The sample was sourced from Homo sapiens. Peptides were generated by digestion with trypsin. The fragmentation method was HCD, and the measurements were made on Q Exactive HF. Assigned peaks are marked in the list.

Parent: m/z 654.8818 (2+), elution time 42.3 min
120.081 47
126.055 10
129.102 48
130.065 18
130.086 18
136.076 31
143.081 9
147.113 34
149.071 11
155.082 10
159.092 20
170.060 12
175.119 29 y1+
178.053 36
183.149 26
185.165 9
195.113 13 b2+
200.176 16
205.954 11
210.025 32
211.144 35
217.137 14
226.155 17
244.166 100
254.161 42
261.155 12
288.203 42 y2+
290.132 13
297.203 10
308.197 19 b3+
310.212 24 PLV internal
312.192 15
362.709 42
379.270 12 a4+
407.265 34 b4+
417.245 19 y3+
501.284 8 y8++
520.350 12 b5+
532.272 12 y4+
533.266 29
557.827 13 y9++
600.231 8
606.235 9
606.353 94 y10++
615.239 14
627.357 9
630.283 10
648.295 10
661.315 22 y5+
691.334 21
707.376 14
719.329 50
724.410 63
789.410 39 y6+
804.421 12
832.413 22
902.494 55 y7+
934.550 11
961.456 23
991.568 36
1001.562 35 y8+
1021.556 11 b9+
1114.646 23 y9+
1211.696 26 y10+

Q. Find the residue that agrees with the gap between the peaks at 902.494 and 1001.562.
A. The distance between the peaks is 99.068, which fits the residue mass of valine (V), 99.068.

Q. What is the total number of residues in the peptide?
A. Length: 11 residues.

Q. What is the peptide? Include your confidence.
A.
1) PPLVIKEDELR	99%

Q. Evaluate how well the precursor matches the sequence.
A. The theoretical m/z is 654.8797, which gives an error of +3.2 ppm.